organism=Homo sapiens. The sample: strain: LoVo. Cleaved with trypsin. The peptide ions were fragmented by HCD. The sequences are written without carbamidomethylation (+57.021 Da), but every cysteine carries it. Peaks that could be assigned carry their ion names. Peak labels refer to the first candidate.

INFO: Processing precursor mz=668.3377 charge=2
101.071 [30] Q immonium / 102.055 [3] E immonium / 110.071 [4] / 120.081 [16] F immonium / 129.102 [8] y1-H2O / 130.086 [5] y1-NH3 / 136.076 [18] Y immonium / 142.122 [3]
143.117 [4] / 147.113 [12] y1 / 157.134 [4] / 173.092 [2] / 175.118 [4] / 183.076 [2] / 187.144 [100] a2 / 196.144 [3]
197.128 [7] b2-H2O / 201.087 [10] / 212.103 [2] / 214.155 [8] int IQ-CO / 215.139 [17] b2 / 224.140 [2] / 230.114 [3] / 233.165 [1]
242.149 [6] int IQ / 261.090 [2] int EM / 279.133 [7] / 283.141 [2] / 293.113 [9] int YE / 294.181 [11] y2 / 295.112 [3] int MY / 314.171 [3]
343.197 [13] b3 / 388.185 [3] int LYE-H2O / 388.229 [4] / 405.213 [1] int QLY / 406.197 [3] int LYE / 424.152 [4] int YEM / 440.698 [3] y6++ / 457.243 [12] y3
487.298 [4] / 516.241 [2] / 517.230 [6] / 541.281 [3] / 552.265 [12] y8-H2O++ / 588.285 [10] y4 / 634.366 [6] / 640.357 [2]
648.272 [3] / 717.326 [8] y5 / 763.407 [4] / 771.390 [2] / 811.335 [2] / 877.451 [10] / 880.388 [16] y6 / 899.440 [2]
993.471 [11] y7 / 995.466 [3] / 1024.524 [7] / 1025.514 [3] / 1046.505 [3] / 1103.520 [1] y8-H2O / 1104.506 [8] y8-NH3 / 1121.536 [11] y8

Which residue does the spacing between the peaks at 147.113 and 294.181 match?
Difference 147.068, in line with phenylalanine (F) (residue mass 147.068).

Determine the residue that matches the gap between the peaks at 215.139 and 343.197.
They sit 128.058 apart, and that matches glutamine (Q) (residue mass 128.059).

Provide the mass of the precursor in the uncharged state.
Neutral mass = 2 × (m/z − 1.00728) = 1334.661 Da.

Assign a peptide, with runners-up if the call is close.
  TIQLYEMYFK - very strong, 99%

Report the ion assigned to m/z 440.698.
The signal at m/z 440.698 corresponds to y6++, namely the last 6 residues (YEMYFK), charge 2+.

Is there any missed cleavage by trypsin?
Missed sites: 0.